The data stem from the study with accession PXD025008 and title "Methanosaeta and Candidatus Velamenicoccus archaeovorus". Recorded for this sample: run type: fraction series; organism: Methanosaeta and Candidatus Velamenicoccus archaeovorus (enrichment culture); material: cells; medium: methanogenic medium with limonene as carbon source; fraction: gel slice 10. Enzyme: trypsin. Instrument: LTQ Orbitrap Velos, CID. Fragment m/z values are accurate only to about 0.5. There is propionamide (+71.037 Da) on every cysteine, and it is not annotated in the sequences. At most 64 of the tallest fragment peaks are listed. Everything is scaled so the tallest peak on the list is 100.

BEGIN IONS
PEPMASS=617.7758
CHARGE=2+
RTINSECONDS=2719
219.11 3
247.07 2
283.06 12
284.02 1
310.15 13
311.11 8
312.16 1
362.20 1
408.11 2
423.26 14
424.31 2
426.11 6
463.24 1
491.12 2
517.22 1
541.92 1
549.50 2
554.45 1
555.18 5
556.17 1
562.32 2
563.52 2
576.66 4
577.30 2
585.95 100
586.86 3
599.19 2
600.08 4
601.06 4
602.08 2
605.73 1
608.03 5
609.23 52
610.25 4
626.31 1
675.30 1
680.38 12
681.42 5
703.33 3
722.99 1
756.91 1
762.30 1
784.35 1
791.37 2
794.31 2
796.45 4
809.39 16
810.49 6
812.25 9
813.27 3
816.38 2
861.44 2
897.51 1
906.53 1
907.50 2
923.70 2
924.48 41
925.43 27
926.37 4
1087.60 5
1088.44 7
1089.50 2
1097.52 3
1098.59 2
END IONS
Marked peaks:
- y2, 310.15
- y3, 423.26
- y5, 680.38
- y6, 809.39
- y7, 924.48
- y8, 1087.60
- b2, 311.11
- b3, 426.11
- b4, 555.18
- b6, 812.25
- b8, 1088.44
- b3-H2O, 408.11
- b6-H2O, 794.31
- a2, 283.06
- y3 M+1, 424.31
- b4 M+1, 556.17
- y5 M+1, 681.42
- y6 M+1, 810.49
- b6 M+1, 813.27
- b8 M+1, 1089.50
Plausible peptides:
1) M(+15.99)YDEAWIYK, 99%
PTMs: oxidation on M1
Monoisotopic mass: 1233.5376 Da
Error: -0.5 ppm
Bond coverage: 7 of 8